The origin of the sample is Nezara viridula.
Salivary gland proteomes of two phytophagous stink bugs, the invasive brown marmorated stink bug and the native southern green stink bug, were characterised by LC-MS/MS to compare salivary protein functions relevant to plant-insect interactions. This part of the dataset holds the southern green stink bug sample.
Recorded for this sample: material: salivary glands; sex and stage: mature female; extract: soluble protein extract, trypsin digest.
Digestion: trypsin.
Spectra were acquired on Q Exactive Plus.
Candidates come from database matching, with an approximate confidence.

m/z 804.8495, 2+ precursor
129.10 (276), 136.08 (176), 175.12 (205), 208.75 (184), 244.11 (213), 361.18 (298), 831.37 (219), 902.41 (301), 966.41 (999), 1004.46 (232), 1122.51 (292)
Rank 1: GWDQGVAQM[+15.9949]C[+57.0215]VGER
Est. probability: 0.90
Mods: oxidation on M9 and carbamidomethylation on C10
Formula: C65H101N21O23S2
Error: +1.5 ppm
Share of listed intensity explained: 68%
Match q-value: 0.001
Protein match: peptidylprolyl isomerase (NEZAVI_LOCUS4602, A0A9P0E877)
Protein positions: 59-72
Organism: Nezara viridula
Ions assigned: {"y8": 966.41, "y8-CH4SO": 902.41, "y3": 361.18, "y10": 1122.51, "b2": 244.11, "y1": 175.12}